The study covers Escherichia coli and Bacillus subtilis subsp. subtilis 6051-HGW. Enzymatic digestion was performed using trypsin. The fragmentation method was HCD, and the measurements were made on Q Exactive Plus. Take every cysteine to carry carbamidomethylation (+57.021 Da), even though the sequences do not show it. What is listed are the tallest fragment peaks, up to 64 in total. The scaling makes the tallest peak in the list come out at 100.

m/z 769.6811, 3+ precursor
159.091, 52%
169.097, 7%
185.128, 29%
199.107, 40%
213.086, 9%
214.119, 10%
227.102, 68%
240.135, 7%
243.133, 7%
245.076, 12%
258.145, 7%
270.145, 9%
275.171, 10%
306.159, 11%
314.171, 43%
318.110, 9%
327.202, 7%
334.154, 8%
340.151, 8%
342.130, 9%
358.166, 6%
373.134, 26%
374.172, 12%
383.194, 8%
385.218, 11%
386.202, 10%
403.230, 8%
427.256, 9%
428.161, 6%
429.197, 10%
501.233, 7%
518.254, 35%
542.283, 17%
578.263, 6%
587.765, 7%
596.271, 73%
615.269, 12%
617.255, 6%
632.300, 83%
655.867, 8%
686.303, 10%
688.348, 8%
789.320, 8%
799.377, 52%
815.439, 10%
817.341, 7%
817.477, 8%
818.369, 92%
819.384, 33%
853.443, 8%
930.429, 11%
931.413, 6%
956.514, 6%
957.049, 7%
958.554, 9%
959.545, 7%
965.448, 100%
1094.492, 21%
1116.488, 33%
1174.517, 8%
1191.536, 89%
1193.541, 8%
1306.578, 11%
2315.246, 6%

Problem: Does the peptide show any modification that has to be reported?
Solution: No reportable modification.

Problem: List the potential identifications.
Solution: IAELDEQMADPEFWNDQQK (confidence 0.99)

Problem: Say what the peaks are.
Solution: 159.091: W immonium, 185.128: b2+, 199.107: internal PE-CO, 213.086: internal DP, 227.102: internal PE, 243.133: internal EL, 245.076: internal DE, 258.145: y2-NH3+, 275.171: y2+, 306.159: internal FW-CO, 314.171: b3+, 318.110: internal MAD, 334.154: internal FW, 342.130: internal DPE, 373.134: internal DEQ, 374.172: internal PEF, 385.218: y3-H2O+, 386.202: y3-NH3+, 403.230: y3+, 427.256: b4+, 429.197: internal AELD, 501.233: y4-NH3+, 518.254: y4+, 542.283: b5+, 587.765: y9-NH3++, 596.271: y9++, 615.269: y5-NH3+, 632.300: y5+, 789.320: internal PEFWND, 799.377: b7+, 818.369: y6+, 930.429: b8+, 965.448: y7+, 1094.492: y8+, 1116.488: b10+, 1174.517: y9-NH3+, 1191.536: y9+, 1306.578: y10+

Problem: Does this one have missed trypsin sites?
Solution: Missed sites: 0.